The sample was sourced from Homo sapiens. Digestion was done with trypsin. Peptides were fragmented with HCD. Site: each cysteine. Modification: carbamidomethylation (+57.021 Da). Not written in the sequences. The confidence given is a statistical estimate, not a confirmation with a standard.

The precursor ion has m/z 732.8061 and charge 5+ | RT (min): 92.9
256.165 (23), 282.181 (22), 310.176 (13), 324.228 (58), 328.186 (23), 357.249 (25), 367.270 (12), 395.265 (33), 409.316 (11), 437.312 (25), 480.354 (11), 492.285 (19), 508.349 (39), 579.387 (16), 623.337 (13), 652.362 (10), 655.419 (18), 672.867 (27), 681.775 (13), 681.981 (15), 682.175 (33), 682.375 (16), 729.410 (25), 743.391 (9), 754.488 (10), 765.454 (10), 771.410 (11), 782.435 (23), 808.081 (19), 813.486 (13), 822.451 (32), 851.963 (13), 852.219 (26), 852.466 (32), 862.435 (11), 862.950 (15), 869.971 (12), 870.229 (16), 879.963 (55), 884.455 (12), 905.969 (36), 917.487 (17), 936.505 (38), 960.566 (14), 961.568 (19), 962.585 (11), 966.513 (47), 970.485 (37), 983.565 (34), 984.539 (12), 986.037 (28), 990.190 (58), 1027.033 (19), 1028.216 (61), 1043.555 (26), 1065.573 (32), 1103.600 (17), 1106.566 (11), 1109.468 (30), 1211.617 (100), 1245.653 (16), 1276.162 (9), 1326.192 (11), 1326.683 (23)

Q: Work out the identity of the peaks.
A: 310.176 -> y2, 652.362 -> y5, 765.454 -> y6, 782.435 -> y13^2+, 862.435 -> y14^2+, 905.969 -> y15^2+, 970.485 -> y16^2+, 1027.033 -> y17^2+, 1211.617 -> y21^2+, 808.081 -> y21^3+, 1326.192 -> y23^2+, 884.455 -> y23^3+, 917.487 -> y24^3+, 966.513 -> y25^3+, 990.190 -> y26^3+, 1065.573 -> y28^3+, 681.775 -> y30^5+, 256.165 -> b3, 579.387 -> b6, 729.410 -> p-NH3^5+, 282.181 -> int(LAP), 324.228 -> int(PLL), 395.265 -> int(LAPL), 437.312 -> int(PLLL), 508.349 -> int(PLLLA), 655.419 -> int(PLLLAF), 681.981 -> y30^5+ 13C, 1326.683 -> y23^2+ 13C

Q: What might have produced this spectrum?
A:
1. ALAPLLLAFVTKPNSALESCSFARHSLLQTLYK (99%)